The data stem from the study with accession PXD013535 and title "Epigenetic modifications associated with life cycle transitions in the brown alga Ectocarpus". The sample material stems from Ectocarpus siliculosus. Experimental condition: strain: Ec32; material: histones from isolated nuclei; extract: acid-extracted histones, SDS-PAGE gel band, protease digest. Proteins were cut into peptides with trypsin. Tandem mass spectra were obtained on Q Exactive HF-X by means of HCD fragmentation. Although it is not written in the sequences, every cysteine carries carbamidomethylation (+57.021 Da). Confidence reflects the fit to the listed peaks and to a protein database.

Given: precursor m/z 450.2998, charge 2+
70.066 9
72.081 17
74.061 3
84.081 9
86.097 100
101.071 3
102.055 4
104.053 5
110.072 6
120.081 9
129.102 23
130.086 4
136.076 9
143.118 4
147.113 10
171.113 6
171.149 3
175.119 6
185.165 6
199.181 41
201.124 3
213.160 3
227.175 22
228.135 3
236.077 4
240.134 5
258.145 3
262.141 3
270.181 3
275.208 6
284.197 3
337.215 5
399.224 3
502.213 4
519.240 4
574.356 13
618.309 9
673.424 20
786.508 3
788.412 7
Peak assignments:
| m/z | ion |
|---|---|
| 86.097 | imm(L/I) |
| 199.181 | a2 |
| 129.102 | y1-H2O |
| 227.175 | b2 |
| 673.424 | y6 |
| 72.081 | imm(V) |
| 574.356 | y5 |
| 147.113 | y1 |
| 84.081 | imm(K-NH3) |
| 171.113 | int GL |
| 185.165 | int LV-CO |
| 275.208 | y2 |
| 337.215 | y6++ |
| 240.134 | int EK-H2O |
| 143.118 | int GL-CO |
| 130.086 | y1-NH3 |
| 102.055 | imm(E) |
| 270.181 | int LVG |
| 786.508 | y7 |
| 399.224 | int VGLE |
| 258.145 | int EK |
| 213.160 | int LV |
Proposed peptides: {"LLVGLEKK": "99%"}
Modifications: none | Elemental formula: C42H78N10O11 | Backbone bonds with an ion: 5 of 7 | Source protein: FtsH protease (FTSH, D8LBE1) | Species: Ectocarpus siliculosus | Neutral mass: 898.585 Da | Order not fixed by the main ion series: G4-E6